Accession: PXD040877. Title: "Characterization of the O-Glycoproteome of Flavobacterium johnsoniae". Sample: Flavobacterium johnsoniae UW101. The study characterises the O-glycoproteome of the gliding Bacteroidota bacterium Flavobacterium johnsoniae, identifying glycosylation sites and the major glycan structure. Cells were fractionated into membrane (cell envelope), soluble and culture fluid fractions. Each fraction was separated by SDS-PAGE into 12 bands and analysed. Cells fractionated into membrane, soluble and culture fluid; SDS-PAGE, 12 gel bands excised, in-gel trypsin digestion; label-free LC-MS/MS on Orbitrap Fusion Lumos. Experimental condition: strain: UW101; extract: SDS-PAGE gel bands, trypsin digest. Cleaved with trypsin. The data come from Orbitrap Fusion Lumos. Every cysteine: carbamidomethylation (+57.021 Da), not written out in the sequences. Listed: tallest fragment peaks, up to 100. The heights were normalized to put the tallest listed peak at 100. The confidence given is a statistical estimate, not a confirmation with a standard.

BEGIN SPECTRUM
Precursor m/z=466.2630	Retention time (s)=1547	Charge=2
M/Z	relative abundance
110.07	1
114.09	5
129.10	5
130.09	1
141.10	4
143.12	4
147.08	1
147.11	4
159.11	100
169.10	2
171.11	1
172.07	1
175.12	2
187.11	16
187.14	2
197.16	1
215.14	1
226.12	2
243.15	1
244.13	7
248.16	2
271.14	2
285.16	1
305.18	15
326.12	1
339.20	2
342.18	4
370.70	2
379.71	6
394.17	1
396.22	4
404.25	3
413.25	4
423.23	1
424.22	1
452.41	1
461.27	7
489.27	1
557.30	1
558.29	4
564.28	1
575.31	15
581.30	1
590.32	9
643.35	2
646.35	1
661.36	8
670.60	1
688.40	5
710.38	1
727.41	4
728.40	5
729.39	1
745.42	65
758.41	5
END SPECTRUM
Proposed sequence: SVGLNGVGTK (99%)
PTMs: none; Elemental formula: C39H70N12O14; Error: -2.1 ppm; Matched intensity: 79%; Bonds covered: 8 of 9; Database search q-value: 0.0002; Protein match: DNA topoisomerase (ATP-hydrolyzing) (Fjoh_2473, A5FH12); Protein positions: 109-118; Protein's organism: Flavobacterium johnsoniae; Order taken from the database: S1-V2
Labelled peaks:
- 147.11: y1
- 248.16: y2
- 305.18: y3
- 404.25: y4
- 461.27: y5
- 575.31: y6
- 688.40: y7
- 745.42: y8
- 187.11: b2
- 244.13: b3
- 129.10: y1-H2O
- 130.09: y1-NH3
- 557.30: y6-H2O
- 558.29: y6-NH3
- 727.41: y8-H2O
- 728.40: y8-NH3
- 169.10: b2-H2O
- 226.12: b3-H2O
- 339.20: b4-H2O
- 159.11: a2
- 143.12: internal-GL-CO
- 171.11: internal-GL
- 172.07: internal-NG
- 271.14: internal-NGV
- 285.16: internal-GLN
- 342.18: internal-GLNG